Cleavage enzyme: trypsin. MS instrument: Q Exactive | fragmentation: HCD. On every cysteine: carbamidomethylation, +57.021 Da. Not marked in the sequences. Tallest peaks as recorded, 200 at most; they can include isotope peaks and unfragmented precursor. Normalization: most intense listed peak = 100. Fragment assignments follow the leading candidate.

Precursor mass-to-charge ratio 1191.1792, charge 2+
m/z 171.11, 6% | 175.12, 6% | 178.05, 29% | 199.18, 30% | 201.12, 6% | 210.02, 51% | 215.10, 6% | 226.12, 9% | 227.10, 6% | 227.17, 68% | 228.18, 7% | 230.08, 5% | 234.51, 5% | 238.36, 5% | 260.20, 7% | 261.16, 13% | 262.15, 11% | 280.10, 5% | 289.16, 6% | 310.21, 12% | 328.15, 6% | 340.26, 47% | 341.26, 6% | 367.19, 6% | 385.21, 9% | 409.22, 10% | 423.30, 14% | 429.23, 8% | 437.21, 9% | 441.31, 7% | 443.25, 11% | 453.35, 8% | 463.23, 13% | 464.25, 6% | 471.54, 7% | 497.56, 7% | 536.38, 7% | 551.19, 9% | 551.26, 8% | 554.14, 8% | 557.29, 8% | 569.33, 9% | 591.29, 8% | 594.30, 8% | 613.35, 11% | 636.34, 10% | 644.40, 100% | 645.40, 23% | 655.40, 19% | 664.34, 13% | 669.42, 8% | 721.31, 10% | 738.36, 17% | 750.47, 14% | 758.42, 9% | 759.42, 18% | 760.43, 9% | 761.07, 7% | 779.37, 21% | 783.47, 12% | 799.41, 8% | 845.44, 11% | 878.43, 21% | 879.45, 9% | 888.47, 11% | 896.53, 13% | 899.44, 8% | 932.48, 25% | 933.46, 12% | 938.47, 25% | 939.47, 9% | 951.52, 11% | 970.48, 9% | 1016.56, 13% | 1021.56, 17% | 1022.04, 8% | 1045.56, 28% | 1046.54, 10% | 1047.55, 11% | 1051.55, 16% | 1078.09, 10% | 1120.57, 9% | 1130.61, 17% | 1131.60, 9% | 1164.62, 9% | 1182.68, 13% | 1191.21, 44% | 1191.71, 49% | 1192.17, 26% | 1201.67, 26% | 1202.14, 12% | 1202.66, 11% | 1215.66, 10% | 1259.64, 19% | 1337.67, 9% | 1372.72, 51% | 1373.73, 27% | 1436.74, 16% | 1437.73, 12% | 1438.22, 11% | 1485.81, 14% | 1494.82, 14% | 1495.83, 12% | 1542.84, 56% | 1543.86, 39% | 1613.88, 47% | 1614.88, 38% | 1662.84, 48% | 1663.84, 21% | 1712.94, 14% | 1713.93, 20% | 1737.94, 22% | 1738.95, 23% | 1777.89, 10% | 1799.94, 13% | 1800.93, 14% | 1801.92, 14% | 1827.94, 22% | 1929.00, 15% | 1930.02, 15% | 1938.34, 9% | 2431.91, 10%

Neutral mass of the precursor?
2380.344 Da [(m/z − 1.00728) × 2].

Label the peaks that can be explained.
260.20 (y2 +IK), 644.40 (y6), 759.42 (y7 +D), 888.47 (y8 +E), 1016.56 (y9 +K), 1130.61 (y10 +N), 1259.64 (y11 +E), 1372.72 (y12 +L), 1485.81 (y13 +I), 1542.84 (y14 +G), 1613.88 (y15 +A), 1712.94 (y16 +V), 1827.94 (y17 +D), 1929.00 (y18 +T), 1021.56 (y19(2+) +L), 1078.09 (y20(2+) +L), 227.17 (b2 +LI), 340.26 (b3 +L), 453.35 (b4 +L), 669.42 (b6 +TD), 896.53 (b9 +VAG), 1737.94 (b16), 536.38 (b5-18), 750.47 (b7-18), 199.18 (a2), 1182.68 (p-17(2+)), 171.11 (VA internal), 201.12 (SL internal), 215.10 (DV internal), 385.21 (PSSL internal), 429.23 (LTDV internal), 441.31 (ILLT internal), 443.25 (LLTD internal), 228.18 (b2 isotope), 341.26 (b3 isotope), 645.40 (y6 isotope), 760.43 (y7 isotope), 1131.60 (y10 isotope), 1373.73 (y12 isotope), 1614.88 (y15 isotope), 1713.93 (y16 isotope), 1738.95 (b16 isotope), 1930.02 (y18 isotope)

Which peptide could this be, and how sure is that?
#1 LILLTDVAGILENKEDPSSLIK: very high, 99%

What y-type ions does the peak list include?
y2, y6, y7, y8, y9, y10, y11, y12, y13, y14, y15, y16, y17, y18, y19 and y20.